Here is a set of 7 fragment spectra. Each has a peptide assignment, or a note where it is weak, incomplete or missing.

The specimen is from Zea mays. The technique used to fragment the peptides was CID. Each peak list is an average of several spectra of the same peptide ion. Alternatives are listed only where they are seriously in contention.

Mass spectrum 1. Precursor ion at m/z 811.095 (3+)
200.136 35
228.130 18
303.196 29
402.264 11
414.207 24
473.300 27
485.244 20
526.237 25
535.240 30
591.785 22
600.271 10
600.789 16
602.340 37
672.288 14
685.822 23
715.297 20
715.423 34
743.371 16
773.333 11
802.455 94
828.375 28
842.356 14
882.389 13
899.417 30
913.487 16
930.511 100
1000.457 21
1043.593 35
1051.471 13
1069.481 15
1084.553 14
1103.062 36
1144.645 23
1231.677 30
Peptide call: NIWADDLATSLSTLQSLEAVVGK (very strong, 99%)
Assignments: 200.136 (a2) | 228.130 (b2) | 303.196 (y3) | 402.264 (y4) | 414.207 (b3) | 473.300 (y5) | 485.244 (b4) | 600.271 (b5) | 602.340 (y6) | 715.297 (b6) | 715.423 (y7) | 802.455 (y8) | 828.375 (b7) | 882.389 (b8-NH3) | 899.417 (b8) | 913.487 (y9-NH3) | 930.511 (y9) | 1000.457 (b9) | 1043.593 (y10) | 1069.481 (b10-H2O) | 1144.645 (y11) | 1231.677 (y12)

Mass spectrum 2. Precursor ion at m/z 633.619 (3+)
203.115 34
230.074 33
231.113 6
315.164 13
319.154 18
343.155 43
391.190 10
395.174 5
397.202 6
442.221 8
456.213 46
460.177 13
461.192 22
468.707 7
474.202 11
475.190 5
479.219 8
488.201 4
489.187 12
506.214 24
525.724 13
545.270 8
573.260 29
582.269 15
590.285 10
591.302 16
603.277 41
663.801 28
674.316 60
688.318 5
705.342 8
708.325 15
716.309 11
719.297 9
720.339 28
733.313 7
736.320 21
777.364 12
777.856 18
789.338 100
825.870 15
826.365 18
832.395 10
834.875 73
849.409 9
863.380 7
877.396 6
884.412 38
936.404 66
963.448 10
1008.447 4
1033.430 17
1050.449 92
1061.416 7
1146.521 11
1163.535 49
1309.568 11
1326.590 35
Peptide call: MVNN(deam)IYLNM(ox)DAFHGDK (weak, 55%); or MVN(deam)NIYLNM(ox)DAFHGDK (weak, 40%)
Assignments, assuming the first: 203.115 (a2) | 230.074 (int NN(deam)) | 231.113 (b2) | 319.154 (y3) | 343.155 (int NN(deam)I) | 395.174 (y7 2+) | 442.221 (int VNN(deam)I) | 456.213 (y4) | 460.177 (b4) | 468.707 (y8 2+) | 525.724 (y9 2+) | 545.270 (a5) | 573.260 (b5) | 582.269 (y10 2+) | 603.277 (y5) | 663.801 (y11 2+) | 674.316 (y6) | 719.297 (b6-NH3) | 720.339 (y12 2+) | 736.320 (b6) | 777.856 (y13 2+) | 789.338 (y7) | 825.870 (y14-H2O 2+) | 826.365 (y14-NH3 2+) | 832.395 (b7-NH3) | 834.875 (y14 2+) | 849.409 (b7) | 884.412 (y15 2+) | 936.404 (y8) | 963.448 (b8) | 1033.430 (y9-NH3) | 1050.449 (y9) | 1146.521 (y10-NH3) | 1163.535 (y10) | 1309.568 (y11-NH3) | 1326.590 (y11)

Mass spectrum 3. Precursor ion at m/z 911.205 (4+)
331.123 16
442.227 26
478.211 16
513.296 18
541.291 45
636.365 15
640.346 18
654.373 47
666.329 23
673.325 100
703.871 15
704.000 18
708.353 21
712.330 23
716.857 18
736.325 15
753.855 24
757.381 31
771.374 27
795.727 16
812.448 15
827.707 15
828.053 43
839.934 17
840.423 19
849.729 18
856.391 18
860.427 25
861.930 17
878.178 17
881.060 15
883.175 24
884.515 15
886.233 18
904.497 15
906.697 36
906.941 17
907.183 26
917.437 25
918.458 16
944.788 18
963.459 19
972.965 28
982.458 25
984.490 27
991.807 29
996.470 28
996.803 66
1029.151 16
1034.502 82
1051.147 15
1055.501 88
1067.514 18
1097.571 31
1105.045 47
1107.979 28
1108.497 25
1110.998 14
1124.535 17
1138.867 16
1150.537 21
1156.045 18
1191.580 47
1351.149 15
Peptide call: LGVGDVITGGDLYATVFEN(deam)TLM(ox)QHHVALPPGSMGK (moderate, 65%); or LGVGDVITGGDLYATVFENTLM(ox)Q(deam)HHVALPPGSMGK (very weak, 25%)
Protein's organism: Zea mays
Assignments, assuming the first: 331.123 (int TGGD) | 442.227 (b5) | 513.296 (a6) | 541.291 (b6) | 636.365 (b7-H2O) | 654.373 (b7) | 673.325 (y7) | 812.448 (b9) | 840.423 (y9-NH3) | 860.427 (y16 2+) | 906.697 (precursor-H2O 4+) | 906.941 (precursor-NH3 4+) | 907.183 (precursor-NH3 4+ M+1) | 982.458 (y18 2+) | 984.490 (b11) | 996.803 (y28 3+) | 1034.502 (y29 3+) | 1067.514 (y30 3+) | 1097.571 (b12) | 1156.045 (y21 2+) | 1191.580 (y22 2+)

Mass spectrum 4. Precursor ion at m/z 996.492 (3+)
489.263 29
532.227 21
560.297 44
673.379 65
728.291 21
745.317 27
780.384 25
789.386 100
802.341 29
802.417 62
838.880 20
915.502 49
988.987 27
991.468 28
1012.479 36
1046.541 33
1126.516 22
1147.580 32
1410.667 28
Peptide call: LMNGNNTGPINLGNPGEFTMLELAENVK (strong, 90%)
Assignments: 489.263 (y4) | 532.227 (int PGEFT) | 560.297 (y5) | 673.379 (y6) | 728.291 (b7-NH3) | 745.317 (b7) | 780.384 (y14-H2O 2+) | 789.386 (y14 2+) | 802.341 (b8) | 802.417 (y7) | 915.502 (y8) | 1012.479 (b10) | 1046.541 (y9) | 1126.516 (b11) | 1147.580 (y10) | 1410.667 (b14)

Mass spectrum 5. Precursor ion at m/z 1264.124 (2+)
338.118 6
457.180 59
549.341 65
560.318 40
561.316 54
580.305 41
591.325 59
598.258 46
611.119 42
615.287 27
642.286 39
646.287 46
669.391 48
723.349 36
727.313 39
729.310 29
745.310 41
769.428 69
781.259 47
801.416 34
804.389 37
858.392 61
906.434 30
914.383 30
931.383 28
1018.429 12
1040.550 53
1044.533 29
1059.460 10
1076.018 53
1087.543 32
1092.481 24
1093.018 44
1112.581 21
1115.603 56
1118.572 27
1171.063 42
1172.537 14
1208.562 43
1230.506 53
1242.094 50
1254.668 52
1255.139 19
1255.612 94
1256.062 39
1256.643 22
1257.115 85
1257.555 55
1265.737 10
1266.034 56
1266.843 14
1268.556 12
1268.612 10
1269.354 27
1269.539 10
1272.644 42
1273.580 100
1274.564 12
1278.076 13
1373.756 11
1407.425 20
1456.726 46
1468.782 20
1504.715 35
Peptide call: MSHELFDAQLTPLGWNQVDGLR (strong, 90%)
Assignments: 338.118 (b3-H2O) | 598.258 (b5) | 669.391 (y6-H2O) | 727.313 (b6-H2O) | 745.310 (b6) | 801.416 (y7) | 931.383 (b8) | 1044.533 (y9) | 1059.460 (b9) | 1172.537 (b10) | 1254.668 (y11) | 1255.139 (precursor-H2O 2+) | 1255.612 (precursor-NH3 2+) | 1273.580 (b11) | 1274.564 (b11 M+1) | 1468.782 (y13)

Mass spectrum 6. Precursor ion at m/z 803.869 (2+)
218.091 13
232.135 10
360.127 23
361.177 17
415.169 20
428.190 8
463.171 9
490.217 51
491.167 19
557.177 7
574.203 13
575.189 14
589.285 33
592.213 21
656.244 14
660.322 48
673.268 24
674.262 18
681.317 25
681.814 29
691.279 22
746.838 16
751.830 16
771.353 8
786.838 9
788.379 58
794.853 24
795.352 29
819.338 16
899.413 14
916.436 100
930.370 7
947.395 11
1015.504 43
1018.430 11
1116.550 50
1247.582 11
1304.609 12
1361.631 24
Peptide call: NMGGMTVQQAVEEGR (very strong, 99%)
Assignments: 218.091 (a2) | 232.135 (y2) | 360.127 (b4) | 361.177 (y3) | 463.171 (a5) | 490.217 (y4) | 491.167 (b5) | 574.203 (b6-H2O) | 575.189 (b6-NH3) | 589.285 (y5) | 592.213 (b6) | 660.322 (y6) | 673.268 (b7-H2O) | 674.262 (b7-H2O M+1) | 681.317 (y13 2+) | 681.814 (y13 2+ M+1) | 691.279 (b7) | 746.838 (y14 2+) | 771.353 (y7-NH3) | 788.379 (y7) | 794.853 (precursor-H2O 2+) | 795.352 (precursor-NH3 2+) | 819.338 (b8) | 899.413 (y8-NH3) | 916.436 (y8) | 930.370 (b9-NH3) | 947.395 (b9) | 1015.504 (y9) | 1018.430 (b10) | 1116.550 (y10) | 1247.582 (y11) | 1304.609 (y12) | 1361.631 (y13)

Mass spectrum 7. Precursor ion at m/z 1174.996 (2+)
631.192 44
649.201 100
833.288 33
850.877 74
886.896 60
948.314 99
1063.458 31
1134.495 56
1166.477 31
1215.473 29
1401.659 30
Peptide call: MDTDDAPSDPAVASDVNM(ox)QEPK (weak, 60%)
Assignments: 631.192 (b6-H2O) | 649.201 (b6) | 833.288 (b8) | 850.877 (y16 2+) | 948.314 (b9) | 1063.458 (y9) | 1134.495 (y10) | 1166.477 (precursor-NH3 2+) | 1215.473 (b12) | 1401.659 (y13)